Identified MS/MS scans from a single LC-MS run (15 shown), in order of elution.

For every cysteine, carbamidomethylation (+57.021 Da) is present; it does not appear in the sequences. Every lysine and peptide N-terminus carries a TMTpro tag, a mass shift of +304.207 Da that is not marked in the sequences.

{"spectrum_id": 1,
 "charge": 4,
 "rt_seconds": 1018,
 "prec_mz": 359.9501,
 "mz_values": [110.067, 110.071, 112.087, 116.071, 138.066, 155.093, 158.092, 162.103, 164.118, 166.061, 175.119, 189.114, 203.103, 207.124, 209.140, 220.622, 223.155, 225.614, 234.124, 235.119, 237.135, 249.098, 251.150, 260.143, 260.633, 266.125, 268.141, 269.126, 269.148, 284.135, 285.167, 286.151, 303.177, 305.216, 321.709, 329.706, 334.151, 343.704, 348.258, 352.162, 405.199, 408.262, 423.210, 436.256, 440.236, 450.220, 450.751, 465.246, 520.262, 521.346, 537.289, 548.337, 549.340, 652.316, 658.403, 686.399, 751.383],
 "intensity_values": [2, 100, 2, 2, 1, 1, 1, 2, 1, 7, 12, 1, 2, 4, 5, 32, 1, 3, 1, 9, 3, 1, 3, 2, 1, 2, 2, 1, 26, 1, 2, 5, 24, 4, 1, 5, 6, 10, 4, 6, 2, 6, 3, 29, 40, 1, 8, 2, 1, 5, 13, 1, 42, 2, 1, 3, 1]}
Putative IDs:
1) MLHVDPHQR (very high, 99%)
Modifications: only the fixed ones
Annotated peaks:
- y1, 175.119
- y2, 303.177
- y3, 440.236
- y3²⁺, 220.622
- y4, 537.289
- y4²⁺, 269.148
- y5, 652.316
- y6, 751.383
- b1, 436.256
- b2, 549.340
- b3, 686.399
- b3²⁺, 343.704
- b5²⁺, 450.751
- y1-NH3, 158.092
- y2-H2O, 285.167
- y2-NH3, 286.151
- y3-NH3, 423.210
- y4-NH3, 520.262
- y4-NH3²⁺, 260.633
- a1, 408.262
- a2, 521.346
- a3, 658.403
- int PH-CO, 207.124
- int HV-CO, 209.140
- int LH-CO, 223.155
- int PH, 235.119
- int HV, 237.135
- int LH, 251.150
- int HQ, 266.125
- int HVD, 352.162
- int LHVD, 465.246
- immonium H, 110.071
- immonium R-NH3, 112.087
- whole tag, 305.216

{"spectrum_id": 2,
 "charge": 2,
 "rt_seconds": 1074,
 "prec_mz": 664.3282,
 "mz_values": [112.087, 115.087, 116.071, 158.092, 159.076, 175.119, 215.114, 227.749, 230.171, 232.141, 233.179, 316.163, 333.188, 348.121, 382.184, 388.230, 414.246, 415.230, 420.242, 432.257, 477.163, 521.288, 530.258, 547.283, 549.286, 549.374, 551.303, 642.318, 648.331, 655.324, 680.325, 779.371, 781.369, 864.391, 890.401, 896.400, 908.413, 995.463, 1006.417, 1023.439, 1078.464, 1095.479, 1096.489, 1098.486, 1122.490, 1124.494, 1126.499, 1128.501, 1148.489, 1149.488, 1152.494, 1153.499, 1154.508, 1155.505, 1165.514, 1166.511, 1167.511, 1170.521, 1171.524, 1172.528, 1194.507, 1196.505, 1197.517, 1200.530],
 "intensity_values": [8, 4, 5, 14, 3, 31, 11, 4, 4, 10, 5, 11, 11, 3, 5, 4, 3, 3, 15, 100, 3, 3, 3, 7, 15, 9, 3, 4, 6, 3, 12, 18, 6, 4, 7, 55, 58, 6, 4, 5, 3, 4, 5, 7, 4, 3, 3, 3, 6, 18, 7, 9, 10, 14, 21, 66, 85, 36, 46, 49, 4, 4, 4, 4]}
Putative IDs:
1) DEMTDVTGR (very high, 99%)
Modifications: only the fixed ones
Annotated peaks:
- y1, 175.119
- y2, 232.141
- y3, 333.188
- y4, 432.257
- y5, 547.283
- y6, 648.331
- y7, 779.371
- y8, 908.413
- b1, 420.242
- b2, 549.286
- b3, 680.325
- b4, 781.369
- b5, 896.400
- b6, 995.463
- y1-NH3, 158.092
- y2-NH3, 215.114
- y3-NH3, 316.163
- y4-H2O, 414.246
- y4-NH3, 415.230
- y5-NH3, 530.258
- y8-H2O, 890.401
- a2, 521.288
- prec-H2O²⁺, 655.324
- int TG, 159.076
- int MTD, 348.121
- int EMTD, 477.163
- immonium R-NH3, 112.087

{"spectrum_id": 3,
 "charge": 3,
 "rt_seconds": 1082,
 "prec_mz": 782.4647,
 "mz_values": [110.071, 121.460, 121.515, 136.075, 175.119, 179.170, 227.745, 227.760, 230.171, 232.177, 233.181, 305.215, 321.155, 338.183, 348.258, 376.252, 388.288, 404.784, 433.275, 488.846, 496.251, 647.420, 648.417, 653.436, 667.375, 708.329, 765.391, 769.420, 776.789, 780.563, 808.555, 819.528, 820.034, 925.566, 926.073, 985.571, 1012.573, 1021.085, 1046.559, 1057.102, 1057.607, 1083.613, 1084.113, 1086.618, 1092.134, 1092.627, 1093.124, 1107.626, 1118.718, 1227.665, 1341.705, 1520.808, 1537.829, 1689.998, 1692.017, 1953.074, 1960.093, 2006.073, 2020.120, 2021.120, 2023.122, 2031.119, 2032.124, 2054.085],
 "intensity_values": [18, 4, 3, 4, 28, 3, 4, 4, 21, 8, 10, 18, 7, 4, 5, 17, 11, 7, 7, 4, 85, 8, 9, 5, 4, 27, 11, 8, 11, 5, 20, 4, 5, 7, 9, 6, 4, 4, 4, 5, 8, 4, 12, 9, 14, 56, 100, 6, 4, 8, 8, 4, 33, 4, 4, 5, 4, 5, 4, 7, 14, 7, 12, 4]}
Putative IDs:
1) AKPVNSKPDSAYR (very high, 99%)
Modifications: only the fixed ones
Annotated peaks:
- y1, 175.119
- y2, 338.183
- y4, 496.251
- y6, 708.329
- y8, 1227.665
- y9, 1341.705
- y11, 1537.829
- y11²⁺, 769.420
- y12²⁺, 985.571
- b1, 376.252
- b2, 808.555
- b2²⁺, 404.784
- b5, 1118.718
- b7²⁺, 819.528
- b9²⁺, 925.566
- y2-NH3, 321.155
- y11-NH3, 1520.808
- a1, 348.258
- a2, 780.563
- prec-NH3³⁺, 776.789
- immonium Y, 136.075
- whole tag, 305.215
- b7²⁺ M+1, 820.034
- b9²⁺ M+1, 926.073

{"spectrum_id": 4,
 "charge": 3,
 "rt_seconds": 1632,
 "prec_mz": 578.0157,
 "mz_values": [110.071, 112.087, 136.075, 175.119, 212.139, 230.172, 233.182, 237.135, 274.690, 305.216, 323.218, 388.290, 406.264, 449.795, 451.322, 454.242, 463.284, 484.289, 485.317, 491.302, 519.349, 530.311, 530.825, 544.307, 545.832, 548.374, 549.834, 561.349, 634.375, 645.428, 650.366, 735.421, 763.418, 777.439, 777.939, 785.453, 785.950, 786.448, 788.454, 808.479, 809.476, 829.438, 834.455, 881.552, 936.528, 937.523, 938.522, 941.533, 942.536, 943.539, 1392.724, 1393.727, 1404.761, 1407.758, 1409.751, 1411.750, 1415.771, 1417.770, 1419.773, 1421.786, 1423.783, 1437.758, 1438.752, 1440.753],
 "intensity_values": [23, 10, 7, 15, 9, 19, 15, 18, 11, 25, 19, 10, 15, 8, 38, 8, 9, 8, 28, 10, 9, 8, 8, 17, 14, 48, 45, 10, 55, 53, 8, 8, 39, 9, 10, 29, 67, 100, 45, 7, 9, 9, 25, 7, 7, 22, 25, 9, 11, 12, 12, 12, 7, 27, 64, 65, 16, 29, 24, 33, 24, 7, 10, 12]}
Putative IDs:
1) TLDEAPRPPK (very high, 99%)
Modifications: only the fixed ones
Annotated peaks:
- y1, 451.322
- y2, 548.374
- y2²⁺, 274.690
- y3, 645.428
- y3²⁺, 323.218
- y5²⁺, 449.795
- y6²⁺, 485.317
- y7²⁺, 549.834
- b1, 406.264
- b2, 519.349
- b3, 634.375
- b4, 763.418
- b5, 834.455
- b7²⁺, 544.307
- y5-NH3, 881.552
- a4, 735.421
- int EAPR, 454.242
- immonium R-NH3, 112.087
- whole tag, 305.216

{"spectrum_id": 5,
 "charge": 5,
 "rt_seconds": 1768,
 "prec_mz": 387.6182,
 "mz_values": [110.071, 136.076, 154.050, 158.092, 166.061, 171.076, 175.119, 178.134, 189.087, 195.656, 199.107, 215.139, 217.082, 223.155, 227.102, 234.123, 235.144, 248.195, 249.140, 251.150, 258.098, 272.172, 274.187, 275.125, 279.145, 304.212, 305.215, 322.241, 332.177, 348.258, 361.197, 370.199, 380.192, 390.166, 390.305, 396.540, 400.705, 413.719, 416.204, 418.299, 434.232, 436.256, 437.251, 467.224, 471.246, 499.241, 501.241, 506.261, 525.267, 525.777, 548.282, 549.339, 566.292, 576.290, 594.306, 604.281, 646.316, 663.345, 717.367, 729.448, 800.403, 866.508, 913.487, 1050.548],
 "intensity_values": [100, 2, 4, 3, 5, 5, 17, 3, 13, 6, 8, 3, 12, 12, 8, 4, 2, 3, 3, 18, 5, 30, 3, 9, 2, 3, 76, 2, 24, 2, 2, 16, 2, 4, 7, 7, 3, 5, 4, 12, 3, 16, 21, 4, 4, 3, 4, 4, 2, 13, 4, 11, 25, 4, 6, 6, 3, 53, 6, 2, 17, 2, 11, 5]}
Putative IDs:
1) LSEIHHLHPEYVR (very high, 99%)
Modifications: only the fixed ones
Annotated peaks:
- y1, 175.119
- y2, 274.187
- y3, 437.251
- y4, 566.292
- y5, 663.345
- y5²⁺, 332.177
- y6, 800.403
- y6²⁺, 400.705
- y7, 913.487
- y8, 1050.548
- y8²⁺, 525.777
- y9²⁺, 594.306
- y9³⁺, 396.540
- y10³⁺, 434.232
- y12³⁺, 506.261
- b1, 418.299
- y1-NH3, 158.092
- y4-H2O, 548.282
- y5-NH3, 646.316
- b4-H2O, 729.448
- b5-H2O, 866.508
- a1, 390.305
- int SE-CO, 189.087
- int PE-CO, 199.107
- int SE, 217.082
- int IH-CO, 223.155
- int PE, 227.102
- int IH, 251.150
- int HH, 275.125
- int EIH, 380.192
- int PEY, 390.166
- int SEIH, 467.224
- int HHLH, 525.267
- immonium H, 110.071
- immonium Y, 136.076
- whole tag, 305.215

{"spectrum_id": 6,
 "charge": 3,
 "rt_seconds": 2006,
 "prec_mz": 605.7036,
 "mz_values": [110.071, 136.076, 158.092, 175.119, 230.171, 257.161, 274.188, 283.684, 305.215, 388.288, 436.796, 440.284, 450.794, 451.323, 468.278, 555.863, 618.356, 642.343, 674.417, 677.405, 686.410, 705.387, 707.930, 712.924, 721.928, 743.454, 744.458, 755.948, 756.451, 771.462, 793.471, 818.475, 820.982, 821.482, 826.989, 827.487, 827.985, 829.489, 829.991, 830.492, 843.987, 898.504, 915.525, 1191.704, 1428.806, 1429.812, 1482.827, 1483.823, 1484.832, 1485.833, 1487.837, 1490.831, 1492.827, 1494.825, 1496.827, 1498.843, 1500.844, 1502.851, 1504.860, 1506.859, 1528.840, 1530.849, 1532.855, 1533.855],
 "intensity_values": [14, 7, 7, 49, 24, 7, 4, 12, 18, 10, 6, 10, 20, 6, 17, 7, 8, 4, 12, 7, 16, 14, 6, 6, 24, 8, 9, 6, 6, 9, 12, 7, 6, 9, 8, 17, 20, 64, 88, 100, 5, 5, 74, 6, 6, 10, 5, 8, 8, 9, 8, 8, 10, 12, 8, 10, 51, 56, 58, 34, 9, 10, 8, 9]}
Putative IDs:
1) YKPLSSSAVVR (very high, 99%)
Modifications: only the fixed ones
Annotated peaks:
- y1, 175.119
- y2, 274.188
- y6, 618.356
- y7, 705.387
- y8, 818.475
- y9, 915.525
- y10²⁺, 674.417
- b1, 468.278
- b2²⁺, 450.794
- b4²⁺, 555.863
- b7²⁺, 686.410
- b8²⁺, 721.928
- b9²⁺, 771.462
- y1-NH3, 158.092
- y2-NH3, 257.161
- y9-NH3, 898.504
- b7-H2O²⁺, 677.405
- b8-H2O²⁺, 712.924
- a1, 440.284
- immonium Y, 136.076
- whole tag, 305.215

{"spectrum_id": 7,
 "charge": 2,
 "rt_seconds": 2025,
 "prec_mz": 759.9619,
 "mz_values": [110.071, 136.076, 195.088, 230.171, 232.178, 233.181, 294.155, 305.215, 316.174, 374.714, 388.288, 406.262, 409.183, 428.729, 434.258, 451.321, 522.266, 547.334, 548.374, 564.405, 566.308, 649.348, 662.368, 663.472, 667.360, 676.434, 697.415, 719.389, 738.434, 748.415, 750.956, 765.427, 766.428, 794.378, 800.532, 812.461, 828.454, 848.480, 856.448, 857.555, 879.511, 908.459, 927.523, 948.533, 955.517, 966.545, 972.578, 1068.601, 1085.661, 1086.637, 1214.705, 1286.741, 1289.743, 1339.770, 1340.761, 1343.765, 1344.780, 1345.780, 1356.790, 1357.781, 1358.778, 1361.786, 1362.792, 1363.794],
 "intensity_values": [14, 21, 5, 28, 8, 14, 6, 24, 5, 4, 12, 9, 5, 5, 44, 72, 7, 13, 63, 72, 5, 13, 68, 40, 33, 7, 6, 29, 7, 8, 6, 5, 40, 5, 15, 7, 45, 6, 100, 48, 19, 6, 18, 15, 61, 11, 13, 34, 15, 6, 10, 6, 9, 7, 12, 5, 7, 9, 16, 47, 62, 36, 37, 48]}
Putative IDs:
1) ELDGHVLK (very high, 99%)
Modifications: only the fixed ones
Annotated peaks:
- y1, 451.321
- y2, 564.405
- y3, 663.472
- y4, 800.532
- y5, 857.555
- y6, 972.578
- y7, 1085.661
- b1, 434.258
- b3, 662.368
- b4, 719.389
- b5, 856.448
- b5²⁺, 428.729
- b6, 955.517
- b7, 1068.601
- a1, 406.262
- a5, 828.454
- a6, 927.523
- prec-H2O²⁺, 750.956
- int GH, 195.088
- int GHV, 294.155
- int DGHV, 409.183
- immonium H, 110.071
- whole tag, 305.215

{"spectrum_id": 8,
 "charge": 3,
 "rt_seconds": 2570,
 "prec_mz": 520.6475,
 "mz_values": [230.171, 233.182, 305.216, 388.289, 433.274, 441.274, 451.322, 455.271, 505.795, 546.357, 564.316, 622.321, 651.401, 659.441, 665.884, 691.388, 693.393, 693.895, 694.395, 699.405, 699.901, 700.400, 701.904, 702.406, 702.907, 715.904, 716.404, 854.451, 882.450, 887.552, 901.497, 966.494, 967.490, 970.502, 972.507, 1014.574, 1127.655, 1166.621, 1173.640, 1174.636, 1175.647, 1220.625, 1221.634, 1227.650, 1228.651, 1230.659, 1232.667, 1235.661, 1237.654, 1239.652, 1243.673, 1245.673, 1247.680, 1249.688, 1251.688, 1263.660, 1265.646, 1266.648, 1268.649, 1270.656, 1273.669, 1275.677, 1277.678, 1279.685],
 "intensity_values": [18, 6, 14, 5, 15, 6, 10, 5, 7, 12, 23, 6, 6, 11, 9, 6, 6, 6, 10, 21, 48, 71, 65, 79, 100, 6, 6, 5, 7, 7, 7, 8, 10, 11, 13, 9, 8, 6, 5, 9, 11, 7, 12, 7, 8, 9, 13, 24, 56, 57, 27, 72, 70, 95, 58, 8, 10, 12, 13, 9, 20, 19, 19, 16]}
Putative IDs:
1) QLLYSEAK (high, 90%)
Modifications: only the fixed ones
Annotated peaks:
- y1, 451.322
- y3, 651.401
- y5, 901.497
- y6, 1014.574
- y7, 1127.655
- b1, 433.274
- b2, 546.357
- b3, 659.441
- whole tag, 305.216

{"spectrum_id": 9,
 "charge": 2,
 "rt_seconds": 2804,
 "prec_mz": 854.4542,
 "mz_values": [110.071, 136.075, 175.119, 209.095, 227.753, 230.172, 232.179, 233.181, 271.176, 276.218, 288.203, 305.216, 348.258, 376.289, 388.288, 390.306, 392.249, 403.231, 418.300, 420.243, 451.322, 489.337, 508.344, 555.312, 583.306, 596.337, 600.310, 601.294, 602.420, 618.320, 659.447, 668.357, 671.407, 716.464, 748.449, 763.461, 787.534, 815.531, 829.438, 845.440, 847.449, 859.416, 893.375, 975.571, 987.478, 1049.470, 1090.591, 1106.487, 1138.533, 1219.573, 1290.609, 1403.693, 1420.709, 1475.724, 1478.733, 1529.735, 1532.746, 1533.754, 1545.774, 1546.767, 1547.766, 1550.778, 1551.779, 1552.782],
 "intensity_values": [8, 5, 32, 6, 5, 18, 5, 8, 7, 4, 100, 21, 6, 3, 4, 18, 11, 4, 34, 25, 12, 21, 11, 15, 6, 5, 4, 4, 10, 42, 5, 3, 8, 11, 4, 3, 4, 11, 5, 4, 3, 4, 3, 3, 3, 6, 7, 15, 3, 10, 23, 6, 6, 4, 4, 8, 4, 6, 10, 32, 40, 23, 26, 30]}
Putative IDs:
1) IALGGVCDQSDIR (very high, 99%)
Modifications: only the fixed ones
Annotated peaks:
- y1, 175.119
- y2, 288.203
- y3, 403.231
- y5, 618.320
- y7, 893.375
- y9, 1049.470
- y10, 1106.487
- y11, 1219.573
- y12, 1290.609
- b1, 418.300
- b2, 489.337
- b3, 602.420
- b4, 659.447
- b5, 716.464
- b6, 815.531
- b7, 975.571
- b8, 1090.591
- b11, 1420.709
- y2-NH3, 271.176
- y5-H2O, 600.310
- y5-NH3, 601.294
- b11-NH3, 1403.693
- a1, 390.306
- a6, 787.534
- whole tag, 305.216

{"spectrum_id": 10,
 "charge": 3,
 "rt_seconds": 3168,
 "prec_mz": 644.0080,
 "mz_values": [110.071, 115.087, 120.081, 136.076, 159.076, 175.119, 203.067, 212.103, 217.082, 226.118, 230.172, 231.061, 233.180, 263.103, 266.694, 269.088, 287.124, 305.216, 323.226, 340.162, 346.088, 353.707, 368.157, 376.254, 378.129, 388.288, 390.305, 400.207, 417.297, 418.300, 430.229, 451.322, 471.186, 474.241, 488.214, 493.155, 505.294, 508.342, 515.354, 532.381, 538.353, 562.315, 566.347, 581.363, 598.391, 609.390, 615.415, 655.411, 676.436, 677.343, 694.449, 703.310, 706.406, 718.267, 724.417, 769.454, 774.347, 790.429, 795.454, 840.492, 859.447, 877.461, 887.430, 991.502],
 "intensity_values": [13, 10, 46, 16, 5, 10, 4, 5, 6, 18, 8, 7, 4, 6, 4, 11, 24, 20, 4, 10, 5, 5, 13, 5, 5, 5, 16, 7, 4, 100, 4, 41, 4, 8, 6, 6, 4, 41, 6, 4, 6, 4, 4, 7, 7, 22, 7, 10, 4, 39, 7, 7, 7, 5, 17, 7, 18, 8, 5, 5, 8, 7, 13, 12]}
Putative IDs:
1) LPQFDDDADTGK (very high, 99%)
Modifications: only the fixed ones
Annotated peaks:
- y1, 451.322
- y2, 508.342
- y3, 609.390
- y4, 724.417
- y5, 795.454
- b1, 418.300
- b2, 515.354
- y4-H2O, 706.406
- y4-H2O²⁺, 353.707
- a1, 390.305
- a3, 615.415
- int TG, 159.076
- int DD-CO, 203.067
- int DT, 217.082
- int PQ, 226.118
- int DD, 231.061
- int FD, 263.103
- int DDD, 346.088
- int FDD, 378.129
- int PQFD, 488.214
- int FDDD, 493.155
- int PQFDDD, 718.267
- immonium F, 120.081
- whole tag, 305.216

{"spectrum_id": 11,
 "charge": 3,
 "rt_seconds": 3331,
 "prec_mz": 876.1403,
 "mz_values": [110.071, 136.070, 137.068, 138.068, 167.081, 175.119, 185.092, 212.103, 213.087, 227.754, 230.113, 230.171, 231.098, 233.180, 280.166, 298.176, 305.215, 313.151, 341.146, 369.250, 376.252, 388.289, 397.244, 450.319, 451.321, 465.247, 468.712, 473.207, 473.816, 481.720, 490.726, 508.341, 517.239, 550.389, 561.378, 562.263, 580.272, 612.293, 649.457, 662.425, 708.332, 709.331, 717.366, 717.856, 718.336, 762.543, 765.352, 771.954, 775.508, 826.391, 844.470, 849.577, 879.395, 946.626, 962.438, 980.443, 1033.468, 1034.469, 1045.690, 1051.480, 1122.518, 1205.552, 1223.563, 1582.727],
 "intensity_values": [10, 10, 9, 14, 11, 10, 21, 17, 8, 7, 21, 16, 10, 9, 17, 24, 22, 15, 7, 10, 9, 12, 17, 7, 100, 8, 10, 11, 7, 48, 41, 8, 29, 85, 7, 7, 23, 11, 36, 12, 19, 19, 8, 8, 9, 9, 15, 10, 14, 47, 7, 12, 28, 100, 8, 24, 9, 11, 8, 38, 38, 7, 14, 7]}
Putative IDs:
1) CDQGNTAATQTEVPSLVVK (very high, 99%)
Modifications: only the fixed ones
Annotated peaks:
- y1, 451.321
- y2, 550.389
- y3, 649.457
- y4, 762.543
- y5, 849.577
- y6, 946.626
- y6²⁺, 473.816
- y7, 1045.690
- b1, 465.247
- b2, 580.272
- b3, 708.332
- b4, 765.352
- b5, 879.395
- b6, 980.443
- b7, 1051.480
- b8, 1122.518
- b9, 1223.563
- b2-H2O, 562.263
- b6-H2O, 962.438
- b7-H2O, 1033.468
- b9-H2O, 1205.552
- int PS-H2O, 167.081
- int PS, 185.092
- int TQ-H2O, 212.103
- int TE-H2O, 213.087
- int TQ, 230.113
- int TE, 231.098
- int PSL-H2O, 280.166
- int PSL, 298.176
- int VPSL, 397.244
- whole tag, 305.215
- b7-H2O M+1, 1034.469

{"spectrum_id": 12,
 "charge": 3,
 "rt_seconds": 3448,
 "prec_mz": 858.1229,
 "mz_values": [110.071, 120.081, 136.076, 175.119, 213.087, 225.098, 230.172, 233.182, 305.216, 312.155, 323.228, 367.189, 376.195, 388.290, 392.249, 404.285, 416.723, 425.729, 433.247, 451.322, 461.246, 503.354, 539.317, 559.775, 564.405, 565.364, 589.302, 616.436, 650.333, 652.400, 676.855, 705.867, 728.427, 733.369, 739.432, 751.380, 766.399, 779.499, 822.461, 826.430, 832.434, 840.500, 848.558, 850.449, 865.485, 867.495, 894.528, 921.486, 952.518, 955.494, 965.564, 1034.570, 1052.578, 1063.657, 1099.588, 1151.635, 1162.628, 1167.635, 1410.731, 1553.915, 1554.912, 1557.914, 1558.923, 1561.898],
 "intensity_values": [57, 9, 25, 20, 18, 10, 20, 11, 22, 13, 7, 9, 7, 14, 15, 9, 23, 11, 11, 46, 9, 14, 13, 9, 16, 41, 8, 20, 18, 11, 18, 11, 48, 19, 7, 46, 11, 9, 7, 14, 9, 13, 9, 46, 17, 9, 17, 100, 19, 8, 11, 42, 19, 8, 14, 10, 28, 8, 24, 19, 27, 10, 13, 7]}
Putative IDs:
1) SEETVAIQPDVFSHYNK (very high, 99%)
Modifications: only the fixed ones
Annotated peaks:
- y1, 451.322
- y2, 565.364
- y3, 728.427
- y4, 865.485
- y4²⁺, 433.247
- y5, 952.518
- y6, 1099.588
- y9, 1410.731
- y9²⁺, 705.867
- b1, 392.249
- b3, 650.333
- b4, 751.380
- b5, 850.449
- b6, 921.486
- b7, 1034.570
- b8, 1162.628
- b4-H2O, 733.369
- b5-H2O, 832.434
- int PD, 213.087
- int SH, 225.098
- int PDV, 312.155
- immonium H, 110.071
- immonium F, 120.081
- immonium Y, 136.076
- whole tag, 305.216

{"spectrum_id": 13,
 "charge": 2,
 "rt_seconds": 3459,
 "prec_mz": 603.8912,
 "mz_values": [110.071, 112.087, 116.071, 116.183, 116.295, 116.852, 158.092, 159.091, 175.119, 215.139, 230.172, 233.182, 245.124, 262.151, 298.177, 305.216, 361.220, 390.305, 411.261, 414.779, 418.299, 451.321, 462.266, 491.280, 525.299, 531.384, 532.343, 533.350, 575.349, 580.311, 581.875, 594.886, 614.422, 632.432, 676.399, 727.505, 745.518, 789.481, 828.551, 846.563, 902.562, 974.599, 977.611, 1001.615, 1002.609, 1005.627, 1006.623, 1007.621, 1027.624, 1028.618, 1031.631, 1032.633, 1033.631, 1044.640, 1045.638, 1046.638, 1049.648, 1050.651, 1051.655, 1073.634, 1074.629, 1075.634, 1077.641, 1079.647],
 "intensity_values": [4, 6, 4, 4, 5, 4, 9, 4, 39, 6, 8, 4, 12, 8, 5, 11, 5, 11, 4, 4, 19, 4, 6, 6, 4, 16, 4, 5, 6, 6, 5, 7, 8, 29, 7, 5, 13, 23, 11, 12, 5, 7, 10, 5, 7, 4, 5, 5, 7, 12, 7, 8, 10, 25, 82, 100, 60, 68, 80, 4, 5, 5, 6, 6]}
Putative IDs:
1) ILTITVSR (very high, 99%)
Modifications: only the fixed ones
Annotated peaks:
- y1, 175.119
- y2, 262.151
- y3, 361.220
- y4, 462.266
- y5, 575.349
- y6, 676.399
- y7, 789.481
- b1, 418.299
- b2, 531.384
- b3, 632.432
- b4, 745.518
- b5, 846.563
- y1-NH3, 158.092
- y2-NH3, 245.124
- b3-H2O, 614.422
- b4-H2O, 727.505
- b5-H2O, 828.551
- a1, 390.305
- prec-H2O²⁺, 594.886
- immonium R-NH3, 112.087
- whole tag, 305.216

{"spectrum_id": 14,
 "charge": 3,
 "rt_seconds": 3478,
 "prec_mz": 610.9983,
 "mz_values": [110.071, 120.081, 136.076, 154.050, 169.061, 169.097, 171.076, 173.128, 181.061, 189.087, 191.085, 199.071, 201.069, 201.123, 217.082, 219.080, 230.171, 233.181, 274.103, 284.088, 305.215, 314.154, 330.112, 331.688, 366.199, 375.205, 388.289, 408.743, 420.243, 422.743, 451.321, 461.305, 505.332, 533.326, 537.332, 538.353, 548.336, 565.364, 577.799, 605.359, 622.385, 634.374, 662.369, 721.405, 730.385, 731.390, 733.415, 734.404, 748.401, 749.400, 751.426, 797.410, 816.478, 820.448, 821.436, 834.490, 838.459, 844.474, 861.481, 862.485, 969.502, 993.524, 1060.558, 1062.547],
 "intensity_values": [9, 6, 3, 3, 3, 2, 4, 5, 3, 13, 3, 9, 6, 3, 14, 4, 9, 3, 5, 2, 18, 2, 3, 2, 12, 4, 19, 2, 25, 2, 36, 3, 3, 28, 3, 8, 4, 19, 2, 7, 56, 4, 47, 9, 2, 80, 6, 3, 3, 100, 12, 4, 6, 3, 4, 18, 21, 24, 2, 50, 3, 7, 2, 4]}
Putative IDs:
1) DIESLMSEGNK (very high, 99%)
Modifications: only the fixed ones
Annotated peaks:
- y1, 451.321
- y2, 565.364
- y3, 622.385
- y4, 751.426
- y5, 838.459
- y6, 969.502
- b1, 420.243
- b2, 533.326
- b3, 662.369
- b4, 749.400
- b5, 862.485
- b6, 993.524
- y2-NH3, 548.336
- y3-NH3, 605.359
- y4-H2O, 733.415
- y4-NH3, 734.404
- y5-H2O, 820.448
- y5-NH3, 821.436
- b4-H2O, 731.390
- b5-H2O, 844.474
- b7-H2O, 1062.547
- a2, 505.332
- a3, 634.374
- a4, 721.405
- a5, 834.490
- int SL-CO, 173.128
- int ES-CO, 189.087
- int MS-CO, 191.085
- int ES-H2O, 199.071
- int MS-H2O, 201.069
- int SL, 201.123
- int ES, 217.082
- int MS, 219.080
- int SEG, 274.103
- whole tag, 305.215

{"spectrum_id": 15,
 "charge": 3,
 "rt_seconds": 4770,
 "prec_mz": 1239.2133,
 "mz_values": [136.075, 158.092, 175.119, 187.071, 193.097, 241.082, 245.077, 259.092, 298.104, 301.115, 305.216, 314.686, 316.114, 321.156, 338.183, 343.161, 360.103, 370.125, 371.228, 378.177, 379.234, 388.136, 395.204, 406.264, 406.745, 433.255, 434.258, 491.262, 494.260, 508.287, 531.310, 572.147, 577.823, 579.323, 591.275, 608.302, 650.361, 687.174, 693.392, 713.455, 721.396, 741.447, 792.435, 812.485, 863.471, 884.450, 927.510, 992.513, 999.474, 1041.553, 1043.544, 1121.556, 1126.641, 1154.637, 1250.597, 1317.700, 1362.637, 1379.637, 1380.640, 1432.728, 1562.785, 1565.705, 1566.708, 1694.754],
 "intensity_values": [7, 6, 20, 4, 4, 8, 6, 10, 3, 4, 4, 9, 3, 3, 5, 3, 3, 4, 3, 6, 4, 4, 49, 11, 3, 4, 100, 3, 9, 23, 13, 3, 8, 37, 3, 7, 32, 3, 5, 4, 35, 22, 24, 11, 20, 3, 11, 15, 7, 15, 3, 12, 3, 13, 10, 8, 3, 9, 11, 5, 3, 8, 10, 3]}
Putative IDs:
1) EPPLADNLYDEDDDDEGEEEEEAAAAAIGYR (very high, 99%)
Modifications: only the fixed ones
Annotated peaks:
- y1, 175.119
- y2, 338.183
- y3, 395.204
- y4, 508.287
- y5, 579.323
- y6, 650.361
- y7, 721.396
- y8, 792.435
- y9, 863.471
- y10, 992.513
- y11, 1121.556
- y12, 1250.597
- y13, 1379.637
- y15, 1565.705
- y16, 1694.754
- b1, 434.258
- b2, 531.310
- b4, 741.447
- b5, 812.485
- b6, 927.510
- b7, 1041.553
- b8, 1154.637
- b9, 1317.700
- b10, 1432.728
- y1-NH3, 158.092
- y2-NH3, 321.156
- y3-NH3, 378.177
- y4-NH3, 491.262
- a1, 406.264
- a4, 713.455
- a8, 1126.641
- int AD, 187.071
- int EE-H2O, 241.082
- int DE, 245.077
- int EE, 259.092
- int EGE-H2O, 298.104
- int ADN, 301.115
- int EGE, 316.114
- int DNL, 343.161
- int DED, 360.103
- int EEE-H2O, 370.125
- int PPLA, 379.234
- int EEE, 388.136
- int PPLAD, 494.260
- int PPLADN, 608.302
- immonium Y, 136.075
- whole tag, 305.216
- y13 M+1, 1380.640
- y15 M+1, 1566.708

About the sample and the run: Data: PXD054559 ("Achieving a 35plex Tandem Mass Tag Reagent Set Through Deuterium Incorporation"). Biological source: Homo sapiens. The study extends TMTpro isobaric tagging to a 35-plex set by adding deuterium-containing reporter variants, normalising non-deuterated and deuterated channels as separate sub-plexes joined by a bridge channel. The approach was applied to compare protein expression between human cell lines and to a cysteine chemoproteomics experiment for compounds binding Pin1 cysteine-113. Sample details: material: cells. The protease used was trypsin. The experiment used HCD for fragmentation.